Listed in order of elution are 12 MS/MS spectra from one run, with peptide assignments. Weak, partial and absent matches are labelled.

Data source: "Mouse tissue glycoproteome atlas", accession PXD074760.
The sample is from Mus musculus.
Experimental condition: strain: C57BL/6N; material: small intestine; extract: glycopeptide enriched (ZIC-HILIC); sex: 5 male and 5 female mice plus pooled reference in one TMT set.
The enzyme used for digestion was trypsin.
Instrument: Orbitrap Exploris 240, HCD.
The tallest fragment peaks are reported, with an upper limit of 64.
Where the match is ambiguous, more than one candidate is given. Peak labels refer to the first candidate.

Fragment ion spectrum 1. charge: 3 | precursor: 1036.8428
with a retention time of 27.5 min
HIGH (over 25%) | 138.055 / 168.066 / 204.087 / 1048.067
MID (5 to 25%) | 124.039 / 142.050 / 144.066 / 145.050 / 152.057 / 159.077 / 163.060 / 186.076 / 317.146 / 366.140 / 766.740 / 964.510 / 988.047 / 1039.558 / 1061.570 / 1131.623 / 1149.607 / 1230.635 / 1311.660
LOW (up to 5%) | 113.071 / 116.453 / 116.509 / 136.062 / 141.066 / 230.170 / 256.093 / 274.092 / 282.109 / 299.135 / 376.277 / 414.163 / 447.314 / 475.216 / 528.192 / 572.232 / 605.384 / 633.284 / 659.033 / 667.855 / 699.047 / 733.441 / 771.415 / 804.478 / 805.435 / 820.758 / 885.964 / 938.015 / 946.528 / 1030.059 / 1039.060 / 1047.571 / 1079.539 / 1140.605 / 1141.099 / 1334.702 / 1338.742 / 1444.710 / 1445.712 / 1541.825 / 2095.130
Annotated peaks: 138.055 is oxonium HexNAc fragment, 141.066 is int GT-18, 144.066 is oxonium HexNAc fragment, 159.077 is int GT, 168.066 is oxonium HexNAc-2H2O, 186.076 is oxonium HexNAc-H2O, 204.087 is oxonium HexNAc, 230.170 is tag ion, 366.140 is oxonium HexHexNAc, 376.277 is y1, 447.314 is y2, 528.192 is oxonium Hex2HexNAc, 605.384 is y4, 699.047 is Y1^3, 733.441 is y5, 766.740 is Y2^3, 804.478 is y6, 820.758 is Y3^3, 946.528 is Y0^2, 964.510 is y7, 1048.067 is Y1^2, 1079.539 is y8, 1149.607 is Y2^2, 1230.635 is Y3^2, 1311.660 is Y4^2, 2095.130 is Y1
Leading candidate: [TMT6plex]-RNVTLDC[Carbamidomethyl]AQGTAK[TMT6plex], glycosylated (about 1216 Da of glycan, composition uncertain) 0.90

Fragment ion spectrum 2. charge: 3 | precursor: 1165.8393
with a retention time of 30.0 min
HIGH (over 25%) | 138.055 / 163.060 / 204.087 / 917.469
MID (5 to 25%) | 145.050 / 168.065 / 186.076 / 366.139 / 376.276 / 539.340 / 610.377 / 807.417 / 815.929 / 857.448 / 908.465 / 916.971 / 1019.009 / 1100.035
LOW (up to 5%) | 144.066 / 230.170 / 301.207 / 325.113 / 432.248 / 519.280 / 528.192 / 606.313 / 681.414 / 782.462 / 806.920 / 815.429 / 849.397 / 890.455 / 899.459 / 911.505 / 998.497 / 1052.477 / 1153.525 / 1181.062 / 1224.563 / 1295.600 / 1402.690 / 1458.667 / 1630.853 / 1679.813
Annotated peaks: 138.055 is oxonium HexNAc fragment, 144.066 is oxonium HexNAc fragment, 168.065 is oxonium HexNAc-2H2O, 186.076 is oxonium HexNAc-H2O, 204.087 is oxonium HexNAc, 230.170 is tag ion, 301.207 is b1, 366.139 is oxonium HexHexNAc, 376.276 is y1, 432.248 is b2, 519.280 is b3, 528.192 is oxonium Hex2HexNAc, 539.340 is y2, 606.313 is b4, 610.377 is y3, 681.414 is y4, 782.462 is y5, 815.929 is Y0^2, 849.397 is b6, 911.505 is y6, 917.469 is Y1^2, 1019.009 is Y2^2, 1100.035 is Y3^2, 1181.062 is Y4^2, 1630.853 is Y0
Leading candidate: [TMT6plex]-AMSSN[Glycan:HexNAc2Hex9]ETAAYK[TMT6plex] 0.90
Mass error: +5.2 ppm; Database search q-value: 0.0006

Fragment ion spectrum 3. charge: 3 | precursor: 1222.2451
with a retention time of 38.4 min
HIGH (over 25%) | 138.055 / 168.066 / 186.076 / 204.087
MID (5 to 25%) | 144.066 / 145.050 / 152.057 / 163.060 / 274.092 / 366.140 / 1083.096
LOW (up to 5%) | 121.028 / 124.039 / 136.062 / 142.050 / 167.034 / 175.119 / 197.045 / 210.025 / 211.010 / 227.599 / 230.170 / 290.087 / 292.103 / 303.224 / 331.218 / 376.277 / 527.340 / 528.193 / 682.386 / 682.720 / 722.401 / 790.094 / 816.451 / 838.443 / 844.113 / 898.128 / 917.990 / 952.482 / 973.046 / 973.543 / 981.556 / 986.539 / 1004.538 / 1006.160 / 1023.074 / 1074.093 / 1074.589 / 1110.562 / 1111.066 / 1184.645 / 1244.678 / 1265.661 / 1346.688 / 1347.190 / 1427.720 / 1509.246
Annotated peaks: 138.055 is oxonium HexNAc fragment, 144.066 is oxonium HexNAc fragment, 168.066 is oxonium HexNAc-2H2O, 175.119 is y1, 186.076 is oxonium HexNAc-H2O, 204.087 is oxonium HexNAc, 230.170 is tag ion, 303.224 is a1, 331.218 is b1, 366.140 is oxonium HexHexNAc, 527.340 is b3, 528.193 is oxonium Hex2HexNAc, 722.401 is Y1^3, 790.094 is Y2^3, 816.451 is y12^2, 844.113 is Y3^3, 898.128 is Y4^3, 981.556 is Y0^2, 1083.096 is Y1^2, 1184.645 is Y2^2, 1265.661 is Y3^2, 1346.688 is Y4^2, 1347.190 is Y4^2 isotope, 1427.720 is Y5^2
Leading candidate: [TMT6plex]-TPVLNC[Carbamidomethyl]SVAVC[Carbamidomethyl]K[TMT6plex]R plus an N-glycan near 1703 Da; its composition is open 0.90

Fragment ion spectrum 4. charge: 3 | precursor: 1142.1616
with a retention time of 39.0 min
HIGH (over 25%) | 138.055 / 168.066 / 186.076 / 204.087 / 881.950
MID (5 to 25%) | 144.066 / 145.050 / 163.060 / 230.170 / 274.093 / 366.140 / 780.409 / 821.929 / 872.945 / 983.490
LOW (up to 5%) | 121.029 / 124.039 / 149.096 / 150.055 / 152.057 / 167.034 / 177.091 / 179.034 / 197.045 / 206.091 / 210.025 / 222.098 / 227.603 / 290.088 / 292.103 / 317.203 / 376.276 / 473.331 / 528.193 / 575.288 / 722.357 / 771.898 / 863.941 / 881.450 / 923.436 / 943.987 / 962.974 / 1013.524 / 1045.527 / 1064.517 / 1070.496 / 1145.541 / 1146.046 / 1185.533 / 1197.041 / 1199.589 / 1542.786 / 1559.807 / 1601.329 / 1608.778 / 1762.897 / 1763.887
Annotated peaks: 138.055 is oxonium HexNAc fragment, 144.066 is oxonium HexNAc fragment, 168.066 is oxonium HexNAc-2H2O, 186.076 is oxonium HexNAc-H2O, 204.087 is oxonium HexNAc, 230.170 is tag ion, 317.203 is b1, 366.140 is oxonium HexHexNAc, 376.276 is y1, 528.193 is oxonium Hex2HexNAc, 575.288 is b3, 722.357 is b4, 780.409 is Y0^2, 881.950 is Y1^2, 923.436 is b6, 983.490 is Y2^2, 1064.517 is Y3^2, 1070.496 is b7, 1145.541 is Y4^2, 1146.046 is Y4^2 isotope, 1559.807 is Y0, 1762.897 is Y1, 1763.887 is Y1 isotope
Leading candidate: [TMT6plex]-SEEFSNFNK[TMT6plex] carrying about 1865 Da of N-glycan of unsettled composition 0.90

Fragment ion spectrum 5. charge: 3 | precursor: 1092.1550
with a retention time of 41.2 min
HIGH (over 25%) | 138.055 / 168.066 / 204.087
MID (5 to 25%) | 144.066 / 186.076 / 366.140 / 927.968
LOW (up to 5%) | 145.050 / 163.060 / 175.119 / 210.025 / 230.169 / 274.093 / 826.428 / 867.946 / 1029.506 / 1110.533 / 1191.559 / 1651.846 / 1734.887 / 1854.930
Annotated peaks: none
Leading candidate: none found

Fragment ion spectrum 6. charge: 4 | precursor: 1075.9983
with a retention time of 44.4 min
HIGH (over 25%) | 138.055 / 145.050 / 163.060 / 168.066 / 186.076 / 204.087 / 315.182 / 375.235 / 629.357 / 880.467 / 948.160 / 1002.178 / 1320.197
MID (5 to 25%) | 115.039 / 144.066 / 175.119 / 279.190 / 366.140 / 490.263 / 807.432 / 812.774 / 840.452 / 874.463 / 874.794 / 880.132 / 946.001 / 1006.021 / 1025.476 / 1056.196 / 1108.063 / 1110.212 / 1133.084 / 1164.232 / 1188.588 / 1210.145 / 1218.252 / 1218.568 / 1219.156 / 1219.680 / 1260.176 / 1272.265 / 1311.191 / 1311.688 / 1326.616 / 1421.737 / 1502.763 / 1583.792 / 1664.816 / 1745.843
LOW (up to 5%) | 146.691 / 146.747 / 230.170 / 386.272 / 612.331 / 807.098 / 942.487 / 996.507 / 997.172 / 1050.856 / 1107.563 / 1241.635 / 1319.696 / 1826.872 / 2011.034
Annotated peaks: 138.055 is oxonium HexNAc fragment, 144.066 is oxonium HexNAc fragment, 168.066 is oxonium HexNAc-2H2O, 175.119 is y1, 186.076 is oxonium HexNAc-H2O, 204.087 is oxonium HexNAc, 230.170 is tag ion, 315.182 is b3^2, 366.140 is oxonium HexHexNAc, 375.235 is y3, 386.272 is b1, 490.263 is y4, 612.331 is b3-17, 629.357 is b3, 812.774 is Y0^3, 880.467 is Y1^3, 948.160 is Y2^3, 1002.178 is Y3^3, 1056.196 is Y4^3, 1110.212 is Y5^3, 1320.197 is Y1^2, 1421.737 is Y2^2, 1502.763 is Y3^2, 1583.792 is Y4^2, 1664.816 is Y5^2
Leading candidate: [TMT6plex]-RQDPVSWNK[TMT6plex]TFEDISR carrying about 1865 Da of N-glycan of unsettled composition 0.90

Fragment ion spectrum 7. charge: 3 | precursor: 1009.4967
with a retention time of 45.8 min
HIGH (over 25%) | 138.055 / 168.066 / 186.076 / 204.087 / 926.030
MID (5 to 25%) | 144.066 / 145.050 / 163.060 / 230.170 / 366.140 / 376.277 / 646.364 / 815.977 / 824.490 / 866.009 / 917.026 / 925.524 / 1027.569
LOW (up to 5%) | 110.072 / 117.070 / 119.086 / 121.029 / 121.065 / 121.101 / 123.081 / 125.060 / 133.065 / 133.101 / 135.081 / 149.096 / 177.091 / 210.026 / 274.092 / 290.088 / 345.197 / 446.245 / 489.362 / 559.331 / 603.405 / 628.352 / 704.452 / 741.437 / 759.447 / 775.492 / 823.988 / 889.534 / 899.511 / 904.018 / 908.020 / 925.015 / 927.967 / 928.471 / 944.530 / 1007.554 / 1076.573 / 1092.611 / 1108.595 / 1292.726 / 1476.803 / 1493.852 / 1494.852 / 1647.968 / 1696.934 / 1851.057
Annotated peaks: 138.055 is oxonium HexNAc fragment, 144.066 is oxonium HexNAc fragment, 168.066 is oxonium HexNAc-2H2O, 186.076 is oxonium HexNAc-H2O, 204.087 is oxonium HexNAc, 230.170 is tag ion, 345.197 is b1, 366.140 is oxonium HexHexNAc, 376.277 is y1, 446.245 is b2, 489.362 is y2, 559.331 is b3, 603.405 is y3, 628.352 is b4-18, 646.364 is b4, 704.452 is y4, 741.437 is b5-18, 759.447 is b5, 775.492 is y5, 824.490 is Y0^2, 889.534 is y6, 926.030 is Y1^2, 944.530 is b7, 1027.569 is b8-18, 1108.595 is Y3^2, 1647.968 is Y0, 1851.057 is Y1
Leading candidate: [TMT6plex]-DTLSINATNIK[TMT6plex] with an N-glycan of about 1379 Da, composition not settled 0.90

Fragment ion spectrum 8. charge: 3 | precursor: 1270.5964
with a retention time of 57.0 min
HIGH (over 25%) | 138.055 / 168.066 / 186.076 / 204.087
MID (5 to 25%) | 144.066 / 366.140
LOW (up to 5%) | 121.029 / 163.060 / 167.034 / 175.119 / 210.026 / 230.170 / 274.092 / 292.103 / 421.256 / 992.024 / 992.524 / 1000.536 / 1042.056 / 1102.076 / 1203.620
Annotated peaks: none
Leading candidate: no reliable match

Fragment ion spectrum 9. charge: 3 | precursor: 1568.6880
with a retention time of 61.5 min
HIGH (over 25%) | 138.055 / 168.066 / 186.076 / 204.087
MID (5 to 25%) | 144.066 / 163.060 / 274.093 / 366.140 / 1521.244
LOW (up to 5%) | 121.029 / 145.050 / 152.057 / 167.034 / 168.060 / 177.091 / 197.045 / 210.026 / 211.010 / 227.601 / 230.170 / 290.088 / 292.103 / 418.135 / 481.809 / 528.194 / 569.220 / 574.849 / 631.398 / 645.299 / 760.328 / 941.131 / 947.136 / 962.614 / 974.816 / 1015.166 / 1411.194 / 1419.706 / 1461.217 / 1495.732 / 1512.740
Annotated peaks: 138.055 is oxonium HexNAc fragment, 144.066 is oxonium HexNAc fragment, 168.066 is oxonium HexNAc-2H2O, 186.076 is oxonium HexNAc-H2O, 204.087 is oxonium HexNAc, 230.170 is tag ion, 366.140 is oxonium HexHexNAc, 481.809 is b4^2, 528.194 is oxonium Hex2HexNAc, 574.849 is b5^2, 645.299 is y5, 760.328 is y6, 962.614 is b4, 1419.706 is Y0^2, 1521.244 is Y1^2
Leading candidate: [TMT6plex]-FK[TMT6plex]LDWLGNC[Carbamidomethyl]SGLNDDSYGYR carrying about 1865 Da of N-glycan of unsettled composition, taking the precursor as the M+1 isotope peak 0.90

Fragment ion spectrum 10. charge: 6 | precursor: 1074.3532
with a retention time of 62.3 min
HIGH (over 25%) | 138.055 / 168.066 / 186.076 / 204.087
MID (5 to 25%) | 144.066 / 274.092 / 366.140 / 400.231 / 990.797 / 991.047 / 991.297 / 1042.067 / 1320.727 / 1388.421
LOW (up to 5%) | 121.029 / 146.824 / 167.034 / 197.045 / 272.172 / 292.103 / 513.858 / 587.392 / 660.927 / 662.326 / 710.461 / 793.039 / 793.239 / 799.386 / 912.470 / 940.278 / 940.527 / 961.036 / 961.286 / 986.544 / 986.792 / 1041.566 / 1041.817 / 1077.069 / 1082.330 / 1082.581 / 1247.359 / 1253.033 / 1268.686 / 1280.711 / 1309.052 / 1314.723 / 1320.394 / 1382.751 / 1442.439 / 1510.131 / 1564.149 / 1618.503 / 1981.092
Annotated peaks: 138.055 is oxonium HexNAc fragment, 144.066 is oxonium HexNAc fragment, 168.066 is oxonium HexNAc-2H2O, 186.076 is oxonium HexNAc-H2O, 204.087 is oxonium HexNAc, 272.172 is y2, 274.092 is oxonium NeuAc-H2O, 292.103 is oxonium NeuAc, 366.140 is oxonium HexHexNAc, 400.231 is y3, 513.858 is b5^2, 587.392 is b6^2, 660.927 is b7^2, 662.326 is y5, 710.461 is b8^2, 799.386 is y6, 912.470 is y7, 990.797 is Y1^4, 991.047 is Y1^4 isotope, 991.297 is Y1^4 2nd isotope, 1041.566 is Y2^4, 1041.817 is Y2^4 isotope, 1042.067 is Y2^4 2nd isotope, 1253.033 is Y0^3, 1320.727 is Y1^3, 1388.421 is Y2^3, 1442.439 is Y3^3
Leading candidate: [TMT6plex]-K[TMT6plex]VLINFFVGTDDK[TMT6plex]NSTQHIIHFDQPR with an N-glycan of about 2684 Da, composition not settled 0.90

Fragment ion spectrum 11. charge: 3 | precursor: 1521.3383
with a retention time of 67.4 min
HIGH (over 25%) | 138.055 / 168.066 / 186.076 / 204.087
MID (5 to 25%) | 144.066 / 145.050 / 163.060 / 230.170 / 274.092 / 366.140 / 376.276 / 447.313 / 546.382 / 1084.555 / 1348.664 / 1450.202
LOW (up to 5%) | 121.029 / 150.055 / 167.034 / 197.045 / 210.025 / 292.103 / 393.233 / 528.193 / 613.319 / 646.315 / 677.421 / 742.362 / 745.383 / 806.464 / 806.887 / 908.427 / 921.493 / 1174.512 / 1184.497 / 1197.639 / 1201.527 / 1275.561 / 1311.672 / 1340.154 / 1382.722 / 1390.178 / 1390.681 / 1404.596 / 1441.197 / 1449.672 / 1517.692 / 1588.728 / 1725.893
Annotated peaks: 138.055 is oxonium HexNAc fragment, 144.066 is oxonium HexNAc fragment, 168.066 is oxonium HexNAc-2H2O, 186.076 is oxonium HexNAc-H2O, 204.087 is oxonium HexNAc, 230.170 is tag ion, 366.140 is oxonium HexHexNAc, 376.276 is y1, 393.233 is b1, 447.313 is y2, 528.193 is oxonium Hex2HexNAc, 546.382 is y3, 613.319 is b3, 677.421 is y4, 742.362 is b4, 806.464 is y5, 921.493 is y6, 1084.555 is y7, 1184.497 is b8-17, 1197.639 is y8, 1201.527 is b8, 1311.672 is y9, 1348.664 is Y0^2, 1382.722 is y10, 1450.202 is Y1^2, 1725.893 is y13
Leading candidate: [TMT6plex]-YGYENDTEIANLYDEMVAK[TMT6plex] plus an N-glycan near 1865 Da; its composition is open, taking the precursor as the M+1 isotope peak 0.90

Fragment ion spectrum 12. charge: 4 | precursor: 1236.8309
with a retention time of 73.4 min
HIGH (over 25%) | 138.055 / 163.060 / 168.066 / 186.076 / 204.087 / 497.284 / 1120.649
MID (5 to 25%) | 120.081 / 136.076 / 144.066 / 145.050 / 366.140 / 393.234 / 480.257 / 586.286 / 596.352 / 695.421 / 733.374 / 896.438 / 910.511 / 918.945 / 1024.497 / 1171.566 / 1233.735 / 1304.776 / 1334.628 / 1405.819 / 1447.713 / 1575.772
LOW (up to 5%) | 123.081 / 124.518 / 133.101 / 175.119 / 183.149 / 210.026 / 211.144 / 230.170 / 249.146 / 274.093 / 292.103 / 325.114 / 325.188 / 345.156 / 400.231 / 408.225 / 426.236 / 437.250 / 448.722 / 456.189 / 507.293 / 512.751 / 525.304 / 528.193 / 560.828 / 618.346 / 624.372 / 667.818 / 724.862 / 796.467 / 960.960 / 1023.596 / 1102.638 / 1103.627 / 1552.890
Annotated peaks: none
Leading candidate: no peptide assigned